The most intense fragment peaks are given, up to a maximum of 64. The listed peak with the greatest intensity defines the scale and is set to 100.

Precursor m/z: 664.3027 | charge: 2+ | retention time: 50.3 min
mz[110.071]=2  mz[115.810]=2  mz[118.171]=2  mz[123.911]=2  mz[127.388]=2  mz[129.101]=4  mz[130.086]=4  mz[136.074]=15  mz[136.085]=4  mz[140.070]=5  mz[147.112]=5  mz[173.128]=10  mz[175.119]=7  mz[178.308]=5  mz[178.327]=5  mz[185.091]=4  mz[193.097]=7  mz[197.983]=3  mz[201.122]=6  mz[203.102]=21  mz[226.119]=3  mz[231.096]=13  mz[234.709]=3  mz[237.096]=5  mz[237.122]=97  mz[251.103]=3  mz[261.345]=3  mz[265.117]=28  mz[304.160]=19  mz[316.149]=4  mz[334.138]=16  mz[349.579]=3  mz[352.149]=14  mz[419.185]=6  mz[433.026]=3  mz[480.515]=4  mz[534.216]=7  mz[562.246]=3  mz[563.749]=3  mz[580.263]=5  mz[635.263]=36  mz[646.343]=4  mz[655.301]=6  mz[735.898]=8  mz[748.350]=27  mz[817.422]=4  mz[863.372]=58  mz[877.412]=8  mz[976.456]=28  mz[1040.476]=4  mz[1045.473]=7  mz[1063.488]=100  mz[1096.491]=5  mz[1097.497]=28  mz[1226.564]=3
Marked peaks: {"y1 +R": 175.119, "y2 +E": 304.160, "y3 +D": 419.185, "y4 +D": 534.216, "y5 +T": 635.263, "y6 +I": 748.350, "y7 +D": 863.372, "y8 +L": 976.456, "y9 +S": 1063.488, "y10 +Y": 1226.564, "b2 +TY": 265.117, "b3 +S": 352.149, "b5 +LD": 580.263, "y9-H2O": 1045.473, "b3-H2O": 334.138, "b5-H2O": 562.246, "a2": 237.122, "p-H2O(2+)": 655.301, "internal SL-CO": 173.128, "internal SL": 201.122, "internal YS": 251.103, "internal SLD": 316.149, "Y immonium": 136.074}
Match: TYSLDITDDER
P(correct): 99%
Chemical formula: C55H86N14O24; Mass error: -2.3 ppm; Explained intensity: 74%; Bond coverage: 10 of 10; Precursor neutral mass: 1326.591 Da; Stretches of unproven order: none

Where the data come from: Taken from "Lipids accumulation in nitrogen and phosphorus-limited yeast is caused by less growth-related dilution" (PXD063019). The study's record names Yarrowia lipolytica and Rhodotorula toruloides. The sample: strain: IFO0880; material: cells; method: label-free data-dependent acquisition, Orbitrap Fusion Lumos. Protease used: trypsin. The fragments were produced by HCD.